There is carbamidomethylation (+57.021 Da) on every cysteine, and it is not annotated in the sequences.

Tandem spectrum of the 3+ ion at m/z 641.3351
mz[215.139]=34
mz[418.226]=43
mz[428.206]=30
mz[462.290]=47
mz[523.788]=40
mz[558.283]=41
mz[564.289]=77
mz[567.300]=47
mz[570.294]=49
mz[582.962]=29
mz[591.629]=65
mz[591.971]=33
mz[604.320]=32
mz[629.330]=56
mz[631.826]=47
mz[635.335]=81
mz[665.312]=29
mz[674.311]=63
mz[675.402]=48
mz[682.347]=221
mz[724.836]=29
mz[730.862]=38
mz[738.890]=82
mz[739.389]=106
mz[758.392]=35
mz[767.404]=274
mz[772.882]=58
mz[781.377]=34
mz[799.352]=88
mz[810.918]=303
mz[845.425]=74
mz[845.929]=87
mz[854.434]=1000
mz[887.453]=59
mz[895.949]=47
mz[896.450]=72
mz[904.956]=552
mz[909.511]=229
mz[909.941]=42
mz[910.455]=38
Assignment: ITSSGITESHPHNVTITK, probability 99%
Calculated monoisotopic mass: 1920.9905 Da
Share of listed intensity explained: 80%
Bonds covered: 13 of 17
Observed mass: 1920.983 Da
Order not shown by the fragments: P11-H12, N13-V14, I16-K18
Labelled peaks: y16^2+ 854.434; y17^2+ 904.956; y15^2+ 810.918; y14^2+ 767.404; y8 909.511; y12^2+ 682.347; y13^2+ isotope 739.389; y16-NH3^2+ 845.929; y13^2+ 738.890; p-H2O^3+ 635.335; y16-H2O^2+ 845.425; y17-NH3^2+ 896.450; y6 675.402; y10^2+ 567.300; y11^2+ 631.826; y4 462.290; y17-H2O^2+ 895.949; y9^2+ 523.788; b14^2+ 730.862; y14-H2O^2+ 758.392; b2 215.139; b15^2+ 781.377

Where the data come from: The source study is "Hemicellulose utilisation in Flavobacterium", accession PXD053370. Source species: Flavobacterium sp. F52. Conditions of this sample: material: whole cells; medium: minimal A medium with glucose. The protein sample was treated with trypsin for digestion. Note that the instrument was Orbitrap Fusion.